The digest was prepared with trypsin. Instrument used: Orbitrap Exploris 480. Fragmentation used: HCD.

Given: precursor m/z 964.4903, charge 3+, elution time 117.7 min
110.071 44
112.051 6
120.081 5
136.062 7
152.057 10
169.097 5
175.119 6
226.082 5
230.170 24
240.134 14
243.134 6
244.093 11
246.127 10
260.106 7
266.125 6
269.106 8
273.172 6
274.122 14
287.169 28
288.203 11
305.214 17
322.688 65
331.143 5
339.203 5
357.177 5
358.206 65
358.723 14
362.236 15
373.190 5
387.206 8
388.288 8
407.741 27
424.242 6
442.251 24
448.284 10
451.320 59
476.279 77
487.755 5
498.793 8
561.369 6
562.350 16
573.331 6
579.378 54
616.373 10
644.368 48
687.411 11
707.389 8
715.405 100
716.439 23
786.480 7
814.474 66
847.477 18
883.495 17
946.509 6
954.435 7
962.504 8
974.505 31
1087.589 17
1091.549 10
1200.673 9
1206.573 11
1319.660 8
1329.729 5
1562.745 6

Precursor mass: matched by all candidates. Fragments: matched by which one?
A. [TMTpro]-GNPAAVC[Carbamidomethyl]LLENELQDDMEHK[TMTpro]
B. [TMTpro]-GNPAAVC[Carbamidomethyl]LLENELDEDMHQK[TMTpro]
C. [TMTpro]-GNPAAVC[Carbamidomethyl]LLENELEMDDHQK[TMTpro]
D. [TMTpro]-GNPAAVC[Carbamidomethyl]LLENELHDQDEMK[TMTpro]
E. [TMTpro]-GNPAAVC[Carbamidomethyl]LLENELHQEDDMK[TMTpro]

Candidate B.

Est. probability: 99%
Annotation: 715.405 [b5], 476.279 [b2], 814.474 [b6], 451.320 [y1], 579.378 [y2], 644.368 [b4], 110.071 [imm H], 974.505 [b7], 716.439 [y3], 847.477 [y4], 1087.589 [b8], 305.214 [tag ion], 562.350 [y2-NH3], 362.236 [b1], 358.723 [y3²⁺], 240.134 [internal-PAA], 274.122 [internal-C[Carbamidomethyl]L], 1206.573 [y7], 687.411 [a5], 244.093 [internal-EN], 1091.549 [y6], 246.127 [internal-C[Carbamidomethyl]L-CO], 448.284 [a2], 616.373 [a4], 1200.673 [b9], 1319.660 [y8], 962.504 [y5], 269.106 [internal-MH], 387.206 [internal-C[Carbamidomethyl]LL], 786.480 [a6], 260.106 [internal-VC[Carbamidomethyl]], 266.125 [internal-HQ], 1562.745 [y10], 573.331 [b3], 243.134 [internal-LE], 561.369 [y2-H2O], 424.242 [y4²⁺], 946.509 [a7], 169.097 [internal-PA], 226.082 [internal-EN-H2O], 373.190 [internal-VC[Carbamidomethyl]L], 331.143 [internal-AVC[Carbamidomethyl]], 357.177 [internal-LEN], 339.203 [internal-PAAV]